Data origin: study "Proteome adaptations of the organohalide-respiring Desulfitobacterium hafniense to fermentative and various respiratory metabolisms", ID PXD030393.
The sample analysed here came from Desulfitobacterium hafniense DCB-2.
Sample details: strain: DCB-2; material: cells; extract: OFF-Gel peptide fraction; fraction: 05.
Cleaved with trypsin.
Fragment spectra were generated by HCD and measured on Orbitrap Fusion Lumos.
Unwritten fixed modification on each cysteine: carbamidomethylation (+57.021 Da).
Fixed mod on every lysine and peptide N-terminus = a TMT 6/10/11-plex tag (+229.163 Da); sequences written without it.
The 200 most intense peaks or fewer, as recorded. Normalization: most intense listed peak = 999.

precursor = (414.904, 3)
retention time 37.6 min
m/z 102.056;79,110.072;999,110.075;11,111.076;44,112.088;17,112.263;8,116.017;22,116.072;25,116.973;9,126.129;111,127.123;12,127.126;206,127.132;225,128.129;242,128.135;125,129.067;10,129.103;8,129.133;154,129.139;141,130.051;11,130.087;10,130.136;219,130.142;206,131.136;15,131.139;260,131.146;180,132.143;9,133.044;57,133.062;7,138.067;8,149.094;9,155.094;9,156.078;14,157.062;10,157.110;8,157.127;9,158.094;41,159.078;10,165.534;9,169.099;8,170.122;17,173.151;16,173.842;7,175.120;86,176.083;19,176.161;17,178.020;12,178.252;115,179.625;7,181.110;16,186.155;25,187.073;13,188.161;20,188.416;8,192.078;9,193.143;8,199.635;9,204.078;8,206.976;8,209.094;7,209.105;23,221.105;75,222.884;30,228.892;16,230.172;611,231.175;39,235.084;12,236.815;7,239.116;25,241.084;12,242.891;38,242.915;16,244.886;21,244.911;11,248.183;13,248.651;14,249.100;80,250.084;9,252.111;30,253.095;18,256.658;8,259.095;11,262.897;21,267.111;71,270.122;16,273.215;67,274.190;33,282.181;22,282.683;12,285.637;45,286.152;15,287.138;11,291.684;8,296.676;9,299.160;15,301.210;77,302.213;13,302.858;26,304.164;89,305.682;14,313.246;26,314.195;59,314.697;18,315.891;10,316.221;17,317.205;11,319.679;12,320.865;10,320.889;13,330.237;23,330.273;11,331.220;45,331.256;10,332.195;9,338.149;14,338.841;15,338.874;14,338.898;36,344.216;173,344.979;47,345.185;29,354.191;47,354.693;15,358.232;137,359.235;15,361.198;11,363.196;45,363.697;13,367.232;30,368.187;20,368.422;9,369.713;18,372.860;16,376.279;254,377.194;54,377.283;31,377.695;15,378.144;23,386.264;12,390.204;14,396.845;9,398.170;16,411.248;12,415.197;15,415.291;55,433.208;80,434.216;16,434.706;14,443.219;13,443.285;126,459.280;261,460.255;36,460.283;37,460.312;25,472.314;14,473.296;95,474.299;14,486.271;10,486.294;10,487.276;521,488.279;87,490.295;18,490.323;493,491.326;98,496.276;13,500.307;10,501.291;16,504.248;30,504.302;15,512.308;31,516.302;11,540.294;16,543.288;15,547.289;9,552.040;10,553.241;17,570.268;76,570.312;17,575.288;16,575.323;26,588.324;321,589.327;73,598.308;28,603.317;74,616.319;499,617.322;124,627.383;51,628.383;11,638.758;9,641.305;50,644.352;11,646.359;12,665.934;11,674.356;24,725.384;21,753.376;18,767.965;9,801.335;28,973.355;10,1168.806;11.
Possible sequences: {"AGEEHNK": 0.99}
Backbone bonds with an ion: 6 of 6 | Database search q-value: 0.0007 | Taxon: Desulfitobacterium hafniense | Order not shown by the fragments: none
Explained peaks:
m/z 102.056: imm(E)
m/z 110.072: imm(H)
m/z 111.076: imm(H) iso1
m/z 126.129: reporter ion
m/z 127.123: reporter ion
m/z 127.126: reporter ion
m/z 127.132: reporter ion
m/z 128.129: reporter ion
m/z 128.135: reporter ion
m/z 129.133: reporter ion
m/z 129.139: reporter ion
m/z 130.136: reporter ion
m/z 130.142: reporter ion
m/z 131.136: reporter ion
m/z 131.139: reporter ion
m/z 131.146: reporter ion
m/z 132.143: reporter ion iso1
m/z 159.078: int(GE-CO)
m/z 187.073: int(GE)
m/z 230.172: intact tag
m/z 231.175: intact tag iso1
m/z 239.116: int(EH-CO)
m/z 241.084: int(EE-H2O)
m/z 249.100: int(EH-H2O)
m/z 252.111: int(HN)
m/z 259.095: int(EE)
m/z 267.111: int(EH)
m/z 273.215: a1+
m/z 301.210: b1+
m/z 302.213: b1+ iso1
m/z 305.682: y3-NH3++
m/z 314.195: y3++
m/z 314.697: y3++ iso1
m/z 330.237: a2+
m/z 358.232: b2+
m/z 359.235: b2+ iso1
m/z 368.187: b5-H2O++
m/z 369.713: y4-H2O++
m/z 376.279: y1+
m/z 377.194: b5++
m/z 377.283: y1+ iso1
m/z 377.695: b5++ iso1
m/z 459.280: a3+
m/z 460.283: a3+ iso1
m/z 472.314: y2-H2O+
m/z 473.296: y2-NH3+
m/z 474.299: y2-NH3+ iso1
m/z 487.276: b3+
m/z 488.279: b3+ iso1
m/z 490.323: y2+
m/z 491.326: y2+ iso1
m/z 588.324: a4+
m/z 589.327: a4+ iso1
m/z 598.308: b4-H2O+
m/z 616.319: b4+
m/z 617.322: b4+ iso1
m/z 627.383: y3+
m/z 628.383: y3+ iso1
m/z 725.384: a5+
m/z 753.376: b5+
Probable second peptide in the scan: NVCAHEER [z=3] - y1+ 175.120, y2+ 304.164, y3+ 433.208, b2+ 443.285, y4+ 570.268, b3+ 603.317, y5+ 641.305, b4+ 674.356, y6+ 801.335